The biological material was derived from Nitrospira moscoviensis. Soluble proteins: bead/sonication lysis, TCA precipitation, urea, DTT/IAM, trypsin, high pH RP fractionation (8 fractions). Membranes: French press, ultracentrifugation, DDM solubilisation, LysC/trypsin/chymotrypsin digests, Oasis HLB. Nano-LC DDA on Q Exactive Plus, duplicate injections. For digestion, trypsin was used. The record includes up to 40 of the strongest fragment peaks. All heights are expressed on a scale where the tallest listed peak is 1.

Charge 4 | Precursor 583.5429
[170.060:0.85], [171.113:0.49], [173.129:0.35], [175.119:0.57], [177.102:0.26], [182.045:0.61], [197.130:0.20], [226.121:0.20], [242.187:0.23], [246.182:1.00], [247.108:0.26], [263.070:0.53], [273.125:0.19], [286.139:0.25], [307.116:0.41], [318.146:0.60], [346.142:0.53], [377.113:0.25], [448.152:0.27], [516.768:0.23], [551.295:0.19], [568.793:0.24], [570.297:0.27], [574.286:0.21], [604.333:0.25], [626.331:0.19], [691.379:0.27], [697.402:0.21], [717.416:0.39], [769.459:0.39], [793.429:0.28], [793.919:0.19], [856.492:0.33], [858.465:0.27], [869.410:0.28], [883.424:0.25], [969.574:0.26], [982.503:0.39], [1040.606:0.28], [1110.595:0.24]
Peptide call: AVDM(+15.99)NAQGFGTLKVQEHQDVK
Match confidence: 90%
Modified residues: oxidation on M4; Error: +4.3 ppm; Matched intensity: 28%; Protein's organism: Nitrospira moscoviensis; Measured neutral mass: 2330.142 Da
Identified fragments: y2 (246.182), y5 (626.331), y7 (883.424), y8 (982.503), y9 (1110.595), y12^2 (691.379), y14^2 (793.429), b2 (171.113), b3 (286.139), int DM(+15.99)N (377.113), int DM(+15.99)NA (448.152)